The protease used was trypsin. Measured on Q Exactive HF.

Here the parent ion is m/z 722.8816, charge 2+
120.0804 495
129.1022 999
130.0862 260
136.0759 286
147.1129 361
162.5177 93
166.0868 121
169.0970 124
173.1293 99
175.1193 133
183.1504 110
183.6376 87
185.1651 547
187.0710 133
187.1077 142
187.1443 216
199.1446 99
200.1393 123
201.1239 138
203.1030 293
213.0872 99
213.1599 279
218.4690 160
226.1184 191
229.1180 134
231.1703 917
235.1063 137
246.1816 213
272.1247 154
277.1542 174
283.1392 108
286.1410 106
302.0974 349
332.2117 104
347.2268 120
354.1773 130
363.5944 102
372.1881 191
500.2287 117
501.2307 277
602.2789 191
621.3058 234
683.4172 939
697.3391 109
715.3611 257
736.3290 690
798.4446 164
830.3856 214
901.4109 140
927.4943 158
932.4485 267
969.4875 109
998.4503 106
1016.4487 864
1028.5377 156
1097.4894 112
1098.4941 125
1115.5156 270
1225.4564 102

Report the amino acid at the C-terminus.
Residue: valine (V).

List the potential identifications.
GGKEETLDADVVLV [almost certain, 99%]

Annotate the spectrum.
231.1703 is y2, 1016.4487 is b10, 302.0974 is internal DAD, 213.1599 is y2-H2O, 501.2307 is b5, 1115.5156 is b11, 715.3611 is b7, 830.3856 is b8, 226.1184 is b3-NH3, 602.2789 is b6, 372.1881 is b4, 901.4109 is b9, 354.1773 is b4-H2O, 1098.4941 is b11-NH3, 697.3391 is b7-H2O, 286.1410 is internal ADV, 998.4503 is b10-H2O

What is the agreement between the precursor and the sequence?
Referenced to the computed m/z of 722.8801, the error is +2.0 ppm.

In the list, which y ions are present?
y2.

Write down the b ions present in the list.
b4, b5, b6, b7, b8, b9, b10 and b11.